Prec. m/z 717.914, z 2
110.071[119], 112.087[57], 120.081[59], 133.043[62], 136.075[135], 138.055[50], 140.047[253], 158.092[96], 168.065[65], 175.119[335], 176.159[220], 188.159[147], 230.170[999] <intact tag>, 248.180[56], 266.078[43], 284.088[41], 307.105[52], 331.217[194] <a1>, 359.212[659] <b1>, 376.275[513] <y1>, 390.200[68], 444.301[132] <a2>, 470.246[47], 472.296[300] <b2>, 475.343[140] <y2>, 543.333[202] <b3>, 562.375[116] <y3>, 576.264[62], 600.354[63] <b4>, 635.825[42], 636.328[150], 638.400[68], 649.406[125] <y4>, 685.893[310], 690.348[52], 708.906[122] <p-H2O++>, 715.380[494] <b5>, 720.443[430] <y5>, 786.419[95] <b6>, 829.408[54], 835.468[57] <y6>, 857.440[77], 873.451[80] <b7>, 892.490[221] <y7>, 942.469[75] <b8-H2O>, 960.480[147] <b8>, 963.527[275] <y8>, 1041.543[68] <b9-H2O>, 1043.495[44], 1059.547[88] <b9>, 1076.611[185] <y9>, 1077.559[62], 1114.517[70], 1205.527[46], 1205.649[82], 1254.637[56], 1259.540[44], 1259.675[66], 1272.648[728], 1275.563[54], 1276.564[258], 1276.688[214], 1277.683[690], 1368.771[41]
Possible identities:
- [+229.1629]-EIAGDASSVK[+229.1629] (confidence 0.99)
Modified residues: a TMT 6/10/11-plex tag on the N-terminus and a TMT 6/10/11-plex tag on K10 | Molecular formula: C56[13C]8H109N13[15N]2O21 | Explained intensity: 53% | Cleavages seen: 9 of 9 | Neutral mass: 1433.813 Da | Stretches of unproven order: none

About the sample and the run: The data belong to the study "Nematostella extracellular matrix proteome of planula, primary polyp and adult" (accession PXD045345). Biological source: Nematostella vectensis. Experimental condition: material: decellularized mesoglea (extracellular matrix). Proteins were digested with trypsin. Mass spectrometer used: Q Exactive.